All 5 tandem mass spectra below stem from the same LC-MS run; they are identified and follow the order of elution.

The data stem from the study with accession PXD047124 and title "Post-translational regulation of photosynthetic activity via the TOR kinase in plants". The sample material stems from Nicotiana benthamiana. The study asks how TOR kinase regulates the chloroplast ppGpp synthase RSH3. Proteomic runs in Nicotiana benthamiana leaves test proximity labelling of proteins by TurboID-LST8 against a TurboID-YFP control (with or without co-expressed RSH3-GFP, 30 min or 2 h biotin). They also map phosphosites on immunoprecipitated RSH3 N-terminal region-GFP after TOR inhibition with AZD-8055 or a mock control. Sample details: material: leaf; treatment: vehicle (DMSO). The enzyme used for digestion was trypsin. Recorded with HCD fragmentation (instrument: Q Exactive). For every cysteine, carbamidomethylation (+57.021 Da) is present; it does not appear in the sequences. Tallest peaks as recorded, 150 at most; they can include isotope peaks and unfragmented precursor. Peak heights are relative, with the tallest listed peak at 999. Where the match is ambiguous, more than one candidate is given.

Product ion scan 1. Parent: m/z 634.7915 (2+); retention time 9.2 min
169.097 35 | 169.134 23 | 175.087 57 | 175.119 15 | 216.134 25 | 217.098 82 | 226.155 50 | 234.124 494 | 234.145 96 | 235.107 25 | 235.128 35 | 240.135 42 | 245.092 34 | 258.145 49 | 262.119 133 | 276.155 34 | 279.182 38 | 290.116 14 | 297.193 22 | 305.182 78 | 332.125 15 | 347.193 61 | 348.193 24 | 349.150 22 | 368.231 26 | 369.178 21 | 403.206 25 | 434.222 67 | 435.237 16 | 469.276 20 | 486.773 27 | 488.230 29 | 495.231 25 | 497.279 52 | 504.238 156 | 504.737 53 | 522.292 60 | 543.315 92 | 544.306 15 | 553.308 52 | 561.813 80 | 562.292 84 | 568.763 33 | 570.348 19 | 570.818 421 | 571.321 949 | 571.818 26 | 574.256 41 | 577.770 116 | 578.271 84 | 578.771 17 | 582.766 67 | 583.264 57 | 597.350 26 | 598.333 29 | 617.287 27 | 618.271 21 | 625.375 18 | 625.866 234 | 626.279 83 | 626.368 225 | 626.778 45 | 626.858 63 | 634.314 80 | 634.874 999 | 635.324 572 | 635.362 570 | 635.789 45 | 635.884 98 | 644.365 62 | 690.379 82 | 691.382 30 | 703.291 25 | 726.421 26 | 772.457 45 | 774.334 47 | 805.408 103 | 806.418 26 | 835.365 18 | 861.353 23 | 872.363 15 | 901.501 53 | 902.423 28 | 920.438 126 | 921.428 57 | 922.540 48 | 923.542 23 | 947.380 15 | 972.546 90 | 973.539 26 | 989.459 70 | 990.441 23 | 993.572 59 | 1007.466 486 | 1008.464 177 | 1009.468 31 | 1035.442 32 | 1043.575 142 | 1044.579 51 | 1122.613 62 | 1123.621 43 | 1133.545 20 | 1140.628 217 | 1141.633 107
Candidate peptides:
  NFSDDKQEASK | 0.99
Chemical formula: C52H81N15O22
Bond coverage: 9 of 10
Matched peaks: y2 (234.145) | y3 (305.182) | y4 (434.222) | y5 (562.292) | y6 (690.379) | y7 (805.408) | y7^2 (403.206) | y8 (920.438) | y9 (1007.466) | y9^2 (504.238) | y10^2 (577.770) | b2 (262.119) | b3 (349.150) | b7 (835.365) | b9 (1035.442) | y2-H2O (216.134) | y8-H2O (902.423) | y9-H2O (989.459) | y9-NH3 (990.441) | y9-H2O^2 (495.231) | y10-H2O^2 (568.763) | b2-NH3 (245.092) | b3-NH3 (332.125) | b8-NH3 (947.380) | a2 (234.124) | p-NH3^2 (626.279) | a2+i (235.128) | y9^2+i (504.737) | y10^2+i (578.271) | y10^2+2i (578.771) | p-NH3^2+i (626.778) | y6+i (691.382) | y7+i (806.418) | y9+i (1008.464) | y9+2i (1009.468)
Probable co-eluting peptide: KPAAEKTPVAEK (2+), giving b2 (226.155) | y2 (276.155) | b3 (297.193) | y3 (347.193) | b4 (368.231) | y5 (543.315) | y6 (644.365) | b7 (726.421) | y7 (772.457) | y8 (901.501) | b9 (922.540) | b10 (993.572) | y10 (1043.575) | b11 (1122.613) | y11 (1140.628)

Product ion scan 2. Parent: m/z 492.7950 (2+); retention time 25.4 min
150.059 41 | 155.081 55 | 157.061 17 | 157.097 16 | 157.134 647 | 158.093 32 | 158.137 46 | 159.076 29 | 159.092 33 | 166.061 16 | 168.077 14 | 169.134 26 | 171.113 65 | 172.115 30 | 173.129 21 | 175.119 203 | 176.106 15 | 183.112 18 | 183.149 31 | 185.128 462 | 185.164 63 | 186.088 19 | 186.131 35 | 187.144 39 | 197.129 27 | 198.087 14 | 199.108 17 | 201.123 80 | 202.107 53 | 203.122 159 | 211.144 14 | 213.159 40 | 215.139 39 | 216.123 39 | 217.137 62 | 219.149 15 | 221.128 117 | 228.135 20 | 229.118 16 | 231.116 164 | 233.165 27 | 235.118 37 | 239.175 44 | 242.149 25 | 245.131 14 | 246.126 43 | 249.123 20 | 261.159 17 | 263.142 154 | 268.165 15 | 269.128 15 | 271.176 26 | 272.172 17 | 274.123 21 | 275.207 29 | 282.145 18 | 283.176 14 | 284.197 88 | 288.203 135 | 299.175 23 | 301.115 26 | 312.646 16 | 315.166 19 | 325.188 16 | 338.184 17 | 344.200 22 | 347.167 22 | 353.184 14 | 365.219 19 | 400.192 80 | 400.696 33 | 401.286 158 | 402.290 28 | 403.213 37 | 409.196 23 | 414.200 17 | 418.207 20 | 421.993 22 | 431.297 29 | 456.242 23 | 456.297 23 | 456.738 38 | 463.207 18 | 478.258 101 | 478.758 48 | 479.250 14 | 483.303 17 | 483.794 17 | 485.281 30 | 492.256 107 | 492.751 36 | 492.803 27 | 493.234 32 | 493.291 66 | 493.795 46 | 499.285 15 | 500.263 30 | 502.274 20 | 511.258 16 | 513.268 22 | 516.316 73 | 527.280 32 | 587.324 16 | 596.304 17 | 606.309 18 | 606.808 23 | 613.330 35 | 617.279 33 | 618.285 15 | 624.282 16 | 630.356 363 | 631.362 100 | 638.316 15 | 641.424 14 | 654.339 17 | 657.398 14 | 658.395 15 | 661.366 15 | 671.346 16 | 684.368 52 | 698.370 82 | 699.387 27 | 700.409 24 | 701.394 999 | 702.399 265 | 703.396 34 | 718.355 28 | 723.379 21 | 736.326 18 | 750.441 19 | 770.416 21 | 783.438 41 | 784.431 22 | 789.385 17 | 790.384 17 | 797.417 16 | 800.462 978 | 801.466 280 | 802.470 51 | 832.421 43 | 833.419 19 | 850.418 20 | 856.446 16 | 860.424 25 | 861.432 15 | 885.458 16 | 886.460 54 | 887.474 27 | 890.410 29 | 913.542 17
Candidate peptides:
  ALVANDLLR | 0.99
Chemical formula: C43H77N13O13
Bond coverage: 8 of 8
Matched peaks: y1 (175.119) | y2 (288.203) | y3 (401.286) | y4 (516.316) | y5 (630.356) | y6 (701.394) | y7 (800.462) | y8 (913.542) | b2 (185.128) | b3 (284.197) | y1-NH3 (158.093) | y2-NH3 (271.176) | y4-NH3 (499.285) | y5-NH3 (613.330) | y6-NH3 (684.368) | y7-NH3 (783.438) | a2 (157.134) | p-H2O^2 (483.794) | int(VA) (171.113) | int(LV-CO) (185.164) | int(AN) (186.088) | int(DL-CO) (201.123) | int(LV) (213.159) | int(DL) (229.118) | int(AND) (301.115) | int(ANDL) (414.200) | int(NDLL) (456.242) | a2+i (158.137) | b2+i (186.131) | y3+i (402.290) | y5+i (631.362) | y6+i (702.399) | y6+2i (703.396) | y7+i (801.466) | y7+2i (802.470)

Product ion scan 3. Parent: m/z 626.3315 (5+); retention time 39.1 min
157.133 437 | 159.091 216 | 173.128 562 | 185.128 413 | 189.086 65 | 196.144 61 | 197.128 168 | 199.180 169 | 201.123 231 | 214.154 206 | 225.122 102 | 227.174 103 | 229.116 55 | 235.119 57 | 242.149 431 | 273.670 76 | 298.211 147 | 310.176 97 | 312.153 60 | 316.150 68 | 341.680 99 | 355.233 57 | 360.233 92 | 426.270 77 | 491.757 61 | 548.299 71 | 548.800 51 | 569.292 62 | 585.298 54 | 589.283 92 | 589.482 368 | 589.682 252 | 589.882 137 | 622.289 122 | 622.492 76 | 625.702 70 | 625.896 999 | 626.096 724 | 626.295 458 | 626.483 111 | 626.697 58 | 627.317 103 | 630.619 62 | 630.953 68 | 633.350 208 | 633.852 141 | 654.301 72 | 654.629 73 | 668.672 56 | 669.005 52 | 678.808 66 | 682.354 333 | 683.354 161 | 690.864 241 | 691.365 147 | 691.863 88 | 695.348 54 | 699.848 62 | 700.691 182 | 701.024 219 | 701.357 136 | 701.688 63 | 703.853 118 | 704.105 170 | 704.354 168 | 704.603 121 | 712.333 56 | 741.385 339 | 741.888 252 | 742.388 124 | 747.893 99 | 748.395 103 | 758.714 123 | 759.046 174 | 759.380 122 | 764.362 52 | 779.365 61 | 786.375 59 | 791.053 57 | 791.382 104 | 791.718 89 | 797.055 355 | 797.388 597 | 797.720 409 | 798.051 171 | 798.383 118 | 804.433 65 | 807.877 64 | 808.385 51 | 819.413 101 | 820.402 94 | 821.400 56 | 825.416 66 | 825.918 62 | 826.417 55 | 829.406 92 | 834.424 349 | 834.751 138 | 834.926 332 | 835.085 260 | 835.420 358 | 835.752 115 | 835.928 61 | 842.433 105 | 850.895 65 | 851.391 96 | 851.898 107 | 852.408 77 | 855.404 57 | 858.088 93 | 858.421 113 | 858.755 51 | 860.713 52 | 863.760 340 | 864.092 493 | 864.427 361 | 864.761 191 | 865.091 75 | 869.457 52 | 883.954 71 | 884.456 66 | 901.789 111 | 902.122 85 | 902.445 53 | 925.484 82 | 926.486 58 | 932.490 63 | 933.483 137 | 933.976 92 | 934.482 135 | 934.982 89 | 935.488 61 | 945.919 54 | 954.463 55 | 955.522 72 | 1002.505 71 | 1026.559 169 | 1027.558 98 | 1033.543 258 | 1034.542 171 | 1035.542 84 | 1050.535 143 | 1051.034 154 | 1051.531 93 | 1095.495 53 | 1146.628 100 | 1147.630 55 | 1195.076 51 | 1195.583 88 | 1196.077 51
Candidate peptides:
  ALIQISLDSSPHEELPNHLTLHPFQYK | 0.99
Chemical formula: C143H219N37O42
Bond coverage: 17 of 26
Matched peaks: y2 (310.176) | y4 (585.298) | y5 (682.354) | y5^2 (341.680) | y6 (819.413) | y7 (932.490) | y8 (1033.543) | y9 (1146.628) | y12^2 (747.893) | y13^2 (804.433) | y15^2 (933.483) | y17^2 (1050.535) | y17^3 (700.691) | y19^3 (758.714) | y20^2 (1195.076) | y20^3 (797.055) | y22^3 (863.760) | b2 (185.128) | b3 (298.211) | b4 (426.270) | a2 (157.133) | int(SLD) (316.150) | int(LIQ) (355.233) | y5+i (683.354) | y17^3+i (701.024) | y17^3+2i (701.357) | y17^3+3i (701.688) | y12^2+i (748.395) | y19^3+i (759.046) | y19^3+2i (759.380) | y20^3+i (797.388) | y20^3+2i (797.720) | y20^3+3i (798.051) | y22^3+i (864.092) | y22^3+2i (864.427) | y22^3+3i (864.761) | y8+i (1034.542) | y8+2i (1035.542) | y17^2+i (1051.034) | y17^2+2i (1051.531) | y9+i (1147.630) | y20^2+i (1195.583) | y20^2+2i (1196.077)

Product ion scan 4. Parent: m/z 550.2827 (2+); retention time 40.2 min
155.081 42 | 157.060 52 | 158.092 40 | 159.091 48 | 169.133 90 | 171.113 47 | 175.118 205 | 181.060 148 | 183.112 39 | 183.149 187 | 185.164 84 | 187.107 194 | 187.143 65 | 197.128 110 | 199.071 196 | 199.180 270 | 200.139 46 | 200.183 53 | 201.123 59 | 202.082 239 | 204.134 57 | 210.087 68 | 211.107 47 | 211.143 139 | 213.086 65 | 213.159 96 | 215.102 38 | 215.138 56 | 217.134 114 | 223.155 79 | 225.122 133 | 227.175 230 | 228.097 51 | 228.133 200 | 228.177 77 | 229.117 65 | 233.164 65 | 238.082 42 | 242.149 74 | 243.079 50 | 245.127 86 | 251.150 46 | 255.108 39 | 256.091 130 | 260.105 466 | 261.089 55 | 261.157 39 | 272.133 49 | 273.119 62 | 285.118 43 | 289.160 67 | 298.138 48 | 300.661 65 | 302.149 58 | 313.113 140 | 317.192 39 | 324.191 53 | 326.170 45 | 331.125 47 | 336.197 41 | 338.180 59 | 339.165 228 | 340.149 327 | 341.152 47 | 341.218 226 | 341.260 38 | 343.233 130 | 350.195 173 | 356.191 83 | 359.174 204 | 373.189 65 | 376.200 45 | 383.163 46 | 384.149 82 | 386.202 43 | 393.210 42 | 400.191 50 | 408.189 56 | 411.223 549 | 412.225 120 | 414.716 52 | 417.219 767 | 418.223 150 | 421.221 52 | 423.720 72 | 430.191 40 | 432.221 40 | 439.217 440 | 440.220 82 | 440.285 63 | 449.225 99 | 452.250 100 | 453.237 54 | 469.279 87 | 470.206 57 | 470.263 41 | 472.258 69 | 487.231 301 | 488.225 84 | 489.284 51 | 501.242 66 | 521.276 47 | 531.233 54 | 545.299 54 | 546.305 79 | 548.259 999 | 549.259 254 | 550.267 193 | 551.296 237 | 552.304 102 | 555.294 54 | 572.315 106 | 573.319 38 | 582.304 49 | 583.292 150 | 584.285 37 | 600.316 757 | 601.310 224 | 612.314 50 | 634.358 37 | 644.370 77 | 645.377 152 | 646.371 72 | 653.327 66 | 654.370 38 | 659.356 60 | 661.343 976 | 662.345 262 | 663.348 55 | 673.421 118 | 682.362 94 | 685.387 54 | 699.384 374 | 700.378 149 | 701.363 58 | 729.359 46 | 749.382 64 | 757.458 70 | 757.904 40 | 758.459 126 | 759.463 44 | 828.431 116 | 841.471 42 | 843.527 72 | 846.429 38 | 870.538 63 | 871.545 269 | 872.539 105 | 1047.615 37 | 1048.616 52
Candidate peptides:
  [Gln->pyro-Glu]-QLDVLMGANR | 0.99
Chemical formula: C46H78N14O15S
Bond coverage: 7 of 9
Matched peaks: y1 (175.118) | y2 (289.160) | y4 (417.219) | y5 (548.259) | y6 (661.343) | b2 (225.122) | b3 (340.149) | b4 (439.217) | y1-NH3 (158.092) | y2-NH3 (272.133) | y4-NH3 (400.191) | y5-NH3 (531.233) | a2 (197.128) | a4 (411.223) | int(MGA) (260.105) | int(LMGA) (373.189) | b3+i (341.152) | a4+i (412.225) | y4+i (418.223) | b4+i (440.220) | y5+i (549.259) | y5+2i (550.267) | y6+i (662.345) | y6+2i (663.348)

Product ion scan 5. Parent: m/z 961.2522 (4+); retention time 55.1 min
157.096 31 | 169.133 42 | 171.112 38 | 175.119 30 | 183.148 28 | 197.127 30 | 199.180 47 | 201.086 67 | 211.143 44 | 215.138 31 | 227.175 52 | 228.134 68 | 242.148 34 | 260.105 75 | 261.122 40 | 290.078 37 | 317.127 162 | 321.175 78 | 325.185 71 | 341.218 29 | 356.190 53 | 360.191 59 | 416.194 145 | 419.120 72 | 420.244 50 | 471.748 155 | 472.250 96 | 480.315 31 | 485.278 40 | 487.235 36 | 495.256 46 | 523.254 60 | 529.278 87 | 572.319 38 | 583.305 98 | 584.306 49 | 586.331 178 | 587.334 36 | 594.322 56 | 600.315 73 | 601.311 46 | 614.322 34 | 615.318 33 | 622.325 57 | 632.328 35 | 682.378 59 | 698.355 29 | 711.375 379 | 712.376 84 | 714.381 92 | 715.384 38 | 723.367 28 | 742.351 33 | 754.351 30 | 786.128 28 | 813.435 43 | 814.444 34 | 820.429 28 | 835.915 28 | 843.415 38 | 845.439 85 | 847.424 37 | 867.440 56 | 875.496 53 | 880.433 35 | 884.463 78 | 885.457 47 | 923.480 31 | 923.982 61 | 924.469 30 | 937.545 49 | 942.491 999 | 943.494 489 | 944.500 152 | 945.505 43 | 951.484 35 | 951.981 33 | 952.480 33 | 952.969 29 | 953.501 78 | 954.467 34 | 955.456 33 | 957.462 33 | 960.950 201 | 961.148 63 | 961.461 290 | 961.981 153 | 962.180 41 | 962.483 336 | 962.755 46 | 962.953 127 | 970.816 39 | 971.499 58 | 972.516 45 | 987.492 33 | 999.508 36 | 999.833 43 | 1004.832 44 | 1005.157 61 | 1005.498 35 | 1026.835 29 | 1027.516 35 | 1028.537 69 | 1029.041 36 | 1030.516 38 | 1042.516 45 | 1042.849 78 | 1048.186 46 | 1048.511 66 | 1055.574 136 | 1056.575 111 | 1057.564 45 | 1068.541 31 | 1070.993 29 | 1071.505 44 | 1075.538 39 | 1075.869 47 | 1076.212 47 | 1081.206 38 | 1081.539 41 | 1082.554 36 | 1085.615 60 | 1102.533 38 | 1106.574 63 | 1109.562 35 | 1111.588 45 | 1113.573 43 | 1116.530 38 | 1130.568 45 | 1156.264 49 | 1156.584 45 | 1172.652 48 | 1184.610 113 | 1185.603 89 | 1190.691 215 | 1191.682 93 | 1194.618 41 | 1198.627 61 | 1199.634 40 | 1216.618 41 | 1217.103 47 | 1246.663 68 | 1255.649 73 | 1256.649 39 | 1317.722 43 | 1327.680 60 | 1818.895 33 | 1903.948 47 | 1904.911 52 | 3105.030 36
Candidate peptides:
  GVCVIAGNISPIDVITHVPILCEEAEIPYVYVSSK | 0.99
Chemical formula: C173H277N41O53S2
Bond coverage: 17 of 34
Matched peaks: y3 (321.175) | y4 (420.244) | y5 (583.305) | y6 (682.378) | y7 (845.439) | y8 (942.491) | y8^2 (471.748) | y9 (1055.574) | y10 (1184.610) | y11 (1255.649) | b2 (157.096) | b3 (317.127) | b4 (416.194) | b5 (529.278) | b6 (600.315) | b9 (884.463) | b10 (971.499) | b11 (1068.541) | b8-NH3 (754.351) | b9-NH3 (867.440) | b10-NH3 (954.467) | a6 (572.319) | a10 (943.494) | int(IAG) (242.148) | int(VIAG) (341.218) | int(IAGN) (356.190) | int(PYV) (360.191) | int(CEE) (419.120) | int(PYVY) (523.254) | int(PYVYV) (622.325) | y8^2+i (472.250) | y5+i (584.306) | a10+i (944.500) | a10+2i (945.505) | y9+i (1056.575) | y11+i (1256.649)